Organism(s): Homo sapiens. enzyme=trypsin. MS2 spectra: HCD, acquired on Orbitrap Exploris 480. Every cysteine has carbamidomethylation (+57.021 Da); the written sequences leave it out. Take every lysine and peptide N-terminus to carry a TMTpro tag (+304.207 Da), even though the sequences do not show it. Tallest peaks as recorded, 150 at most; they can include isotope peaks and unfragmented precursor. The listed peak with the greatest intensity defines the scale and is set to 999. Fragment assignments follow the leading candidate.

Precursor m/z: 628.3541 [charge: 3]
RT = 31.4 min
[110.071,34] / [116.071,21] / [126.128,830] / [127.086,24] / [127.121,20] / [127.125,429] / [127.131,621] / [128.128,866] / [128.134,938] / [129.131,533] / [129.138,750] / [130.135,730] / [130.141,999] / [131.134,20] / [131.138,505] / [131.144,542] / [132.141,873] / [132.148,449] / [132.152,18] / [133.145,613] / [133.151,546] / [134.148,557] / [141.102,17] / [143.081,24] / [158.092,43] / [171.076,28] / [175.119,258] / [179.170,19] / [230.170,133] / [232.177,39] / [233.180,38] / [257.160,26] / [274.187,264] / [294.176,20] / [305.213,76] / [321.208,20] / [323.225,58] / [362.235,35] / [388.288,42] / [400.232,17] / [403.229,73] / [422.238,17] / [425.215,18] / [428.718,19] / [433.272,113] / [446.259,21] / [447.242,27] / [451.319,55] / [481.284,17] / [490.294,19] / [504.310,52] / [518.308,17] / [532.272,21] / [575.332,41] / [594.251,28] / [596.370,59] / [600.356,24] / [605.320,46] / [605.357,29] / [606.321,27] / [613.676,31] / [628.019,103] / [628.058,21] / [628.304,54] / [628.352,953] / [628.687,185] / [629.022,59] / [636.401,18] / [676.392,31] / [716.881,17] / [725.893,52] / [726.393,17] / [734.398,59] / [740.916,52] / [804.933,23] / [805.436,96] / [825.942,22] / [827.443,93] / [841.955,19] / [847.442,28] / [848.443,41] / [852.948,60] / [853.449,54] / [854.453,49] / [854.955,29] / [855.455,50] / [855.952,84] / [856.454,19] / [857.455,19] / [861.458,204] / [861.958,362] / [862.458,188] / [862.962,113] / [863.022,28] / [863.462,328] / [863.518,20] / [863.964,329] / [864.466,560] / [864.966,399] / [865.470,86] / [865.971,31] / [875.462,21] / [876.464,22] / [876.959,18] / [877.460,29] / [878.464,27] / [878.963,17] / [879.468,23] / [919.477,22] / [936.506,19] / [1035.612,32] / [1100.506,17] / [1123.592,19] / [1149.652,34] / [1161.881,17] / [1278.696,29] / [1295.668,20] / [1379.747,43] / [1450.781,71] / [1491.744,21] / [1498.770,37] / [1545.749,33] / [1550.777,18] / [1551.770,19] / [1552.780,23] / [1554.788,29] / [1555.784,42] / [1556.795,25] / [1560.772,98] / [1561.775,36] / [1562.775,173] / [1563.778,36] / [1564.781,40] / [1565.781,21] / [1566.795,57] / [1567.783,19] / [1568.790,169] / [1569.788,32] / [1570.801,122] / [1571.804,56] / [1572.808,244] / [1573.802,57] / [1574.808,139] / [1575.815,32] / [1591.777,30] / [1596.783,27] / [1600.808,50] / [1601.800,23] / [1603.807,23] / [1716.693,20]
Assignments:
m/z 175.119: y1 +R
m/z 274.187: y2 +V
m/z 403.229: y3 +E
m/z 532.272: y4 +E
m/z 1035.612: y6 +AK
m/z 518.308: y6^2
m/z 1149.652: y7 +N
m/z 575.332: y7^2
m/z 1278.696: y8 +E
m/z 1379.747: y9 +T
m/z 1450.781: y10 +A
m/z 725.893: y10^2
m/z 433.272: b1 +Q
m/z 504.310: b2 +A
m/z 605.357: b3 +T
m/z 734.398: b4 +E
m/z 848.443: b5 +N
m/z 919.477: b6 +A
m/z 676.392: b7^2 +K
m/z 740.916: b8^2 +E
m/z 805.436: b9^2 +E
m/z 158.092: y1-17
m/z 257.160: y2-17
m/z 628.352: prec^3
m/z 305.213: whole tag
m/z 126.128: tag reporter
m/z 127.121: tag reporter
m/z 127.125: tag reporter
m/z 127.131: tag reporter
m/z 128.128: tag reporter
m/z 128.134: tag reporter
m/z 129.131: tag reporter
m/z 129.138: tag reporter
m/z 130.135: tag reporter
m/z 130.141: tag reporter
m/z 131.134: tag reporter
m/z 131.138: tag reporter
m/z 131.144: tag reporter
m/z 132.141: tag reporter
m/z 132.148: tag reporter
m/z 132.152: tag reporter
m/z 133.145: tag reporter
m/z 133.151: tag reporter
m/z 134.148: tag reporter
m/z 628.687: prec^3+i
m/z 629.022: prec^3+2i
m/z 726.393: y10^2+i
Best hit: QATENAKEEVR - 99%
Modified residues: only the fixed ones; Molecular formula: C67[13C]14H137N19[15N]4O27; Theoretical neutral mass: 1882.0405 Da; Precursor mass error: -0.0 ppm; Backbone bonds with an ion: 10 of 10; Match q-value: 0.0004; Order not fixed by the main ion series: none